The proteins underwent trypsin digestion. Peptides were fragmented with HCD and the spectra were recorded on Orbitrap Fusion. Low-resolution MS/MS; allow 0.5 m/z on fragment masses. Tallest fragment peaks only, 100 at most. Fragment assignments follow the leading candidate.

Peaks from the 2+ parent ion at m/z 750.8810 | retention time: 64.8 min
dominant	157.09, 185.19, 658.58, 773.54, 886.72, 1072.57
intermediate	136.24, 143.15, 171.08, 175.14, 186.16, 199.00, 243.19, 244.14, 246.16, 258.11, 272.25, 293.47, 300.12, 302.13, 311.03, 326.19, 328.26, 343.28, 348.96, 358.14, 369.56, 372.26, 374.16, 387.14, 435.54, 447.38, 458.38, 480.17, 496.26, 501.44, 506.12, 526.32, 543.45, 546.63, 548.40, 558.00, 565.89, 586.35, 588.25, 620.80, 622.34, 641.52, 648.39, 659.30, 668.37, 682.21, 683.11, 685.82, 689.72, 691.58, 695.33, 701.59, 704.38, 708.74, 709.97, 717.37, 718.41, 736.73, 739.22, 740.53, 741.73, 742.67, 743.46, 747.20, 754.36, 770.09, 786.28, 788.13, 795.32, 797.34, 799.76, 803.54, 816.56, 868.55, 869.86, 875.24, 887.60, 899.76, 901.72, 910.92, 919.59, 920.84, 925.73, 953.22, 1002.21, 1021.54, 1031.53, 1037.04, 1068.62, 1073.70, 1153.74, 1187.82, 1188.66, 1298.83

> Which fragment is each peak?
{"a2 or y1-H2O": 157.09, "y1": 175.14, "b2": 185.19, "y4 or a5": 458.38, "y6": 658.58, "y7": 773.54, "y8": 886.72, "y8 M+1": 887.60, "y10": 1072.57, "y10 M+1": 1073.70, "y11": 1187.82, "y11 M+1": 1188.66}

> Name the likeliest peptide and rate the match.
ALEDGELDAEAIVR (99%)

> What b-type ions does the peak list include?
b2.